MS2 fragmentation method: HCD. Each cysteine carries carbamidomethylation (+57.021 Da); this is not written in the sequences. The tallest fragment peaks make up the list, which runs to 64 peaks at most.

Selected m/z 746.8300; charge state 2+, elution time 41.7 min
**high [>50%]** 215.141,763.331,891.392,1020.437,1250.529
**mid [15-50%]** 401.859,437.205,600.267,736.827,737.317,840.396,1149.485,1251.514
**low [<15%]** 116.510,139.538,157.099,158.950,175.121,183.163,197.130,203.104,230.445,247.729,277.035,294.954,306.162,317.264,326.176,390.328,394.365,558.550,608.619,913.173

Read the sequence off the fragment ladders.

The precursor at m/z 746.8300 with charge 2+ has a neutral mass of 1491.645 Da.

Reading the y ions from the C-terminus, with water plus a proton (19.018) as the start:
y1 175.121: +156.103 = R
y2 306.162: +131.041 = M
y3 437.205: +131.043 = M
y4 600.267: +163.062 = Y
y5 763.331: +163.064 = Y
y6 891.392: +128.061 = Q
y7 1020.437: +129.045 = E
y8 1149.485: +129.048 = E
y9 1250.529: +101.044 = T
Last y ion to MH+: 242.12 = a gap that fits E + L/I, or K + N (order open)

Combined: [242.12 Da]TEEQYYMMR. These steps give only the mass of each gap.

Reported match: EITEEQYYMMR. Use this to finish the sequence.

- EI: calculated 242.127, observed 242.12
Its calculated mass is 1491.637 Da, and the precursor gives 1491.645.

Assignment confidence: 99%
Marked peaks: 175.12 -> y1; 215.14 -> a2; 306.16 -> y2; 326.18 -> b3-H2O; 437.21 -> y3; 600.27 -> y4; 763.33 -> y5; 891.39 -> y6; 1020.44 -> y7; 1149.49 -> y8; 1250.53 -> y9